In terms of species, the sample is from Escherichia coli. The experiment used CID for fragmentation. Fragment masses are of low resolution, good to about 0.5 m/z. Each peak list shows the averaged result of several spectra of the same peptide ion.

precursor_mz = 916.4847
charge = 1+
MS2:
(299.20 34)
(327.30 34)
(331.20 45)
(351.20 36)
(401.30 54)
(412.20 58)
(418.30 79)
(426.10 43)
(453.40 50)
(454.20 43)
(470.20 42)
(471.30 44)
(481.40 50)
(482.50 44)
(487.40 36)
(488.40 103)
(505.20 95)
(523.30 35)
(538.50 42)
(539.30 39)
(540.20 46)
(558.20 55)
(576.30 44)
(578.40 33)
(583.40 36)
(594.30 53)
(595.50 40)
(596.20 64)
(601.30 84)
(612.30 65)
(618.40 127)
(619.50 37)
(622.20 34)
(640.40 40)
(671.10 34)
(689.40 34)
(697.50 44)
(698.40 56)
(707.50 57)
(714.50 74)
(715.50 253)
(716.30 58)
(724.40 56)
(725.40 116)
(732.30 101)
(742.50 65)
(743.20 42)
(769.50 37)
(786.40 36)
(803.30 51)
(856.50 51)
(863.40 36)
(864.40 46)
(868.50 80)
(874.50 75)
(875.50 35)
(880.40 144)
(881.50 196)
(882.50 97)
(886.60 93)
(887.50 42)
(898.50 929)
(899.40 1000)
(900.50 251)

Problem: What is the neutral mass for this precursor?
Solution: The calculation (m/z − 1.00728) × 1 returns 915.477 Da.

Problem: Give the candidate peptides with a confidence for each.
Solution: IANLSGGER
P(correct): 99%

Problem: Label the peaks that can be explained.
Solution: [(505.20, "y5"), (601.30, "y6-NH3"), (618.40, "y6"), (619.50, "y6 M+1"), (732.30, "y7"), (898.50, "prec-H2O"), (899.40, "prec-NH3")]